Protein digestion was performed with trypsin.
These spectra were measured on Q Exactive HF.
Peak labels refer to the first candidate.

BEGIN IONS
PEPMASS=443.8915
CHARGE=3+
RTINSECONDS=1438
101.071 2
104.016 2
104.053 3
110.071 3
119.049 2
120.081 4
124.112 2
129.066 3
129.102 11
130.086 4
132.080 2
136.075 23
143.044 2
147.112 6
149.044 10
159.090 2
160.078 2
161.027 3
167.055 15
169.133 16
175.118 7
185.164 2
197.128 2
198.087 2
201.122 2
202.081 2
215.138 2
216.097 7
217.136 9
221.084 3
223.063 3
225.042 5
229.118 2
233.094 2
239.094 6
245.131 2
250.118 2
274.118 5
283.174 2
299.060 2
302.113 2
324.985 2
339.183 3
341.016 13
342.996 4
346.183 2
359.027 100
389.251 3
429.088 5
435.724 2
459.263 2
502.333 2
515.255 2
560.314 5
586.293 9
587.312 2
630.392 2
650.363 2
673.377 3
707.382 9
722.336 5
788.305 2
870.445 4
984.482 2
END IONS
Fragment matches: 147.11 -> y1 +K; 650.36 -> y6; 707.38 -> y7 +G; 870.45 -> y8 +Y; 435.72 -> y8^2; 984.48 -> y9 +N; 245.13 -> b2 +LM; 346.18 -> b3 +T; 129.10 -> y1-H2O; 130.09 -> y1-NH3; 217.14 -> a2; 104.05 -> M immonium; 120.08 -> F immonium; 136.08 -> Y immonium
Peptide: LMTNYGGGNFKK
Probability: 0.99
Runners-up: none found
Mass error: -1.5 ppm
Matched intensity: 22%
Bonds covered: 6 of 11
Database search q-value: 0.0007
Neutral mass: 1328.653 Da